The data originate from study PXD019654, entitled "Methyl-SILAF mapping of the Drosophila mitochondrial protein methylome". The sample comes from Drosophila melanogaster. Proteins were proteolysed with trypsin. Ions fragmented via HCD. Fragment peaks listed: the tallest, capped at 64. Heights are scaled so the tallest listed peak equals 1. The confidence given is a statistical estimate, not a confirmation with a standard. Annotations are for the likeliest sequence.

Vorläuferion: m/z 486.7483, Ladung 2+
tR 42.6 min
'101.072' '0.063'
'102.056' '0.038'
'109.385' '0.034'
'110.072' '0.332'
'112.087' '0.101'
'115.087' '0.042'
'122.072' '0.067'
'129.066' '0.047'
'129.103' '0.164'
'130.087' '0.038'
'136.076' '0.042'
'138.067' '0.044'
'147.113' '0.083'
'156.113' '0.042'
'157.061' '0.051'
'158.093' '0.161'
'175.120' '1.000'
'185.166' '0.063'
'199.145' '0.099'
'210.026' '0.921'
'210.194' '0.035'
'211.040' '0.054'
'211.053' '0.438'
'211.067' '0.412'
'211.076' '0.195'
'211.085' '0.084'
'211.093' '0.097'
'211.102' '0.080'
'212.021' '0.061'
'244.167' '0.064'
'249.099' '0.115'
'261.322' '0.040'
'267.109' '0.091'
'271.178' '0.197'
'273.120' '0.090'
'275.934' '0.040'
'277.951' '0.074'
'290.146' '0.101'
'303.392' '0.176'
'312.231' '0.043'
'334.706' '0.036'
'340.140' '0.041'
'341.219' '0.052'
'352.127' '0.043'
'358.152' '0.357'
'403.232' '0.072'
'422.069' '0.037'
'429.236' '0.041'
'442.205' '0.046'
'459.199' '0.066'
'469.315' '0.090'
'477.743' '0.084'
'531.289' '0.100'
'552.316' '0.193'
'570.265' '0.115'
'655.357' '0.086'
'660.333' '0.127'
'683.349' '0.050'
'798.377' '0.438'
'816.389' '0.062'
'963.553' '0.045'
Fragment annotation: y1 = 175.120, y2 = 290.146, y3 = 403.232, y4 = 531.289, y5 = 660.333, b1 = 157.061, b3 = 442.205, b4 = 570.265, b5 = 683.349, b6 = 798.377, y1-NH3 = 158.093, y2-NH3 = 273.120, a1 = 129.066, a5 = 655.357, p-H2O++ = 477.743, Imm-Q = 101.072, Imm-E = 102.056, Imm-R-NH3 = 112.087
Potential peptides:
* [+27.9949]-QREQLDR (85%)
* none of these (15%)
Modified residues: formylation on the N-terminus
Chemical formula: C38H65N15O15
Monoisotopic mass: 971.4785 Da
Explained intensity: 34%
Residues whose order the peaks leave open: none